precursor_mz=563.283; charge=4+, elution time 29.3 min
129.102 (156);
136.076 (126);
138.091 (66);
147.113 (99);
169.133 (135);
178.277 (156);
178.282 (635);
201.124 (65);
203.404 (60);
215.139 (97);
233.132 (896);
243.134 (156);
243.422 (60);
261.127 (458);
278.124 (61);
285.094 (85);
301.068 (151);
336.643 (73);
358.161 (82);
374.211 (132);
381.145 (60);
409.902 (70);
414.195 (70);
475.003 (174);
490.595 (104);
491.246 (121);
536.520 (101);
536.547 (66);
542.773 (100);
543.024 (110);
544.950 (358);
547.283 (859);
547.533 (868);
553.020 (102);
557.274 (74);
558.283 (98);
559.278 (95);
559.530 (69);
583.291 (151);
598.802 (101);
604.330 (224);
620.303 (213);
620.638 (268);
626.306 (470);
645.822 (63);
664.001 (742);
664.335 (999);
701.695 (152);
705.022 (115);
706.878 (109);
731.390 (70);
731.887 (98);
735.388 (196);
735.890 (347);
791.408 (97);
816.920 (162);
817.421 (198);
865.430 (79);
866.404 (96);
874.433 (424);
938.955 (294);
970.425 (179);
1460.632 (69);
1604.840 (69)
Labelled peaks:
147.11  y1 +K
706.88  y12++
735.39  y13++ +G
490.60  y13+++
816.92  y14++ +Y
544.95  y14+++
874.43  y15++ +D
583.29  y15+++
938.96  y16++ +E
626.31  y16+++
664.00  y17+++ +I
701.70  y18+++ +I
261.13  b2 +M[+15.9949]I
374.21  b3 +I
129.10  y1-H2O
865.43  y15-H2O++
233.13  a2
547.28  prec-CH4SO++++
358.16  int(IED)
136.08  imm(Y)
547.53  prec-CH4SO++++ isotope
664.34  y17+++ isotope
735.89  y13++ isotope
817.42  y14++ isotope
Suggested sequence: M[+15.9949]IIEDYGGEVPRDRDELVK
Certainty: 0.90
Other contenders: nothing close
Chemical formula: C96H156N26O34S; Theoretical neutral mass: 2249.0998 Da; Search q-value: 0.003; From protein: Endonuclease III (nth, P39788); Neutral mass: 2249.103 Da

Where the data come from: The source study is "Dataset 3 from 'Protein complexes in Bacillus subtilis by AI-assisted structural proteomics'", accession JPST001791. Sample organism: Bacillus subtilis subsp. subtilis str. 168. Recorded for this sample: strain: 168; material: cells, soluble proteome; treatment: in-cell crosslinking with DSSO; extract: crosslinked peptides enriched by cation exchange and size exclusion chromatography. Proteolytic enzyme: trypsin. Measured on Orbitrap Fusion Lumos.